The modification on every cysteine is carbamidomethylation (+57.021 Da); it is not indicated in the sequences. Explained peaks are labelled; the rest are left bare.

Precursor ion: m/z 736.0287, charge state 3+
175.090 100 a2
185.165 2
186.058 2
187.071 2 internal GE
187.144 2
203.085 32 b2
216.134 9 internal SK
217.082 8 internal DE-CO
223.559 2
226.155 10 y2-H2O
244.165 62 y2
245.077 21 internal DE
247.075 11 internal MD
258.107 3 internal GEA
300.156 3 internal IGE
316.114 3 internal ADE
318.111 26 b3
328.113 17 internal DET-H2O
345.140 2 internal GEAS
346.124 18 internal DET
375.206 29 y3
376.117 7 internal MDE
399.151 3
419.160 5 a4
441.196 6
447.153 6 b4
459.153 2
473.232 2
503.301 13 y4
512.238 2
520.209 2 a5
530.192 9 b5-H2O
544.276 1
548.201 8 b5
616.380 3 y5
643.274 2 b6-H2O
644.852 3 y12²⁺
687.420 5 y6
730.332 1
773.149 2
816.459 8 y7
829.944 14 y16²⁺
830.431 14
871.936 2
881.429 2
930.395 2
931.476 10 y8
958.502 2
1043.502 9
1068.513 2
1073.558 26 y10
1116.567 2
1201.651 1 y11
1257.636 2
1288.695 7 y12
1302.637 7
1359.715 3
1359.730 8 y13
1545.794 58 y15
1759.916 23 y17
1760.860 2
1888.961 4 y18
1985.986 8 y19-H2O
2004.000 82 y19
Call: AMDETIGEASKAADEAIKMPK, 99%
PTMs: none; Elemental formula: C92H156N24O34S2; Theoretical neutral mass: 2205.0657 Da; Precursor mass error: -0.7 ppm; Matched intensity: 90%

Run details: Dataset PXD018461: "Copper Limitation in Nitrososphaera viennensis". Sample species: Nitrososphaera viennensis EN76. The sample: strain: EN76; material: cells; treatment: copper limitation (TETA chelator); time: 13 days; extract: TRIzol protein extract. Digestion was done with trypsin. Mass spectrometer used: Q Exactive Plus. Where isotope peaks gave a fragment's charge, it was converted to its singly charged m/z.